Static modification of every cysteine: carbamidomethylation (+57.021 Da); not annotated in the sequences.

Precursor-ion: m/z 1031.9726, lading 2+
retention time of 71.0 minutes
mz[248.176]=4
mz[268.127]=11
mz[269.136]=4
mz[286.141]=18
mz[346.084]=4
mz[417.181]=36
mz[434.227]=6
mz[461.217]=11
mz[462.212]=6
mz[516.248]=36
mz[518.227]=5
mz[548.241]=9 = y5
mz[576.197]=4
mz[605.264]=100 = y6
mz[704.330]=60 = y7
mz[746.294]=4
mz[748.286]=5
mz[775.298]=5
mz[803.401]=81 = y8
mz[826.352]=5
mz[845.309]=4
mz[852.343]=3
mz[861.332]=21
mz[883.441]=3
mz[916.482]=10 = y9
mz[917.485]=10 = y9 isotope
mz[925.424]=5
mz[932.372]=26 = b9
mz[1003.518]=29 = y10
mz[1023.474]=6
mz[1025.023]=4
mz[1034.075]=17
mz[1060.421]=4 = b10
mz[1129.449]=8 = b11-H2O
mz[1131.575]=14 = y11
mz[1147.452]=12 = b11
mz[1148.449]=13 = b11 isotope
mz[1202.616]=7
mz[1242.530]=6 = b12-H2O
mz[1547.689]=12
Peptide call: M[+15.9949]AATIN[-17.0265]DDTQSIVVGNGSDR
Confidence: very weak

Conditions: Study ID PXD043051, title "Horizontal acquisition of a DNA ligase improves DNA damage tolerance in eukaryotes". The sample analysed here came from Adineta vaga. Experimental condition: material: whole animal soluble protein extract. The digestion used trypsin. Mass spectrometer used: timsTOF Pro.